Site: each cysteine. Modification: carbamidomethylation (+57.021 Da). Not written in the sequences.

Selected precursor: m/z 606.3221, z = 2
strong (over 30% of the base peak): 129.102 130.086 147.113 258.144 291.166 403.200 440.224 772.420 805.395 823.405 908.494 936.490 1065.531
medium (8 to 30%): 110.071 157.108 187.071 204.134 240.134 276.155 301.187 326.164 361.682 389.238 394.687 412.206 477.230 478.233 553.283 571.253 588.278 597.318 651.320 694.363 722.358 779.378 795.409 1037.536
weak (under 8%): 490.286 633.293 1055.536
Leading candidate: RPADPNATLEK
Conf.: 99%
Alternatives: none
Modifications: none; Elemental formula: C51H86N16O18; Calculated monoisotopic mass: 1210.6306 Da; Mass error: -0.8 ppm; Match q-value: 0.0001; Observed mass: 1210.630 Da
Fragment ions: {"y1-H2O": 129.102, "y1-NH3": 130.086, "y1": 147.113, "internal-AD": 187.071, "y2-H2O": 258.144, "y2": 276.155, "b6²⁺": 326.164, "b7²⁺": 361.682, "y3": 389.238, "b8-H2O²⁺": 403.200, "b8²⁺": 412.206, "b4": 440.224, "y4": 490.286, "precursor-H2O²⁺": 597.318, "b6": 651.320, "a7": 694.363, "b7": 722.358, "y7": 772.420, "a8": 795.409, "b8-H2O": 805.395, "b8": 823.405, "a9": 908.494, "b9": 936.490, "a10": 1037.536, "y10": 1055.536, "b10": 1065.531}

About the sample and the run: The specimen is from Bos taurus. Sample conditions: material: rod outer segment membranes. Proteolytic enzyme: trypsin. Mass spectrometer Orbitrap Exploris 480, fragmentation HCD.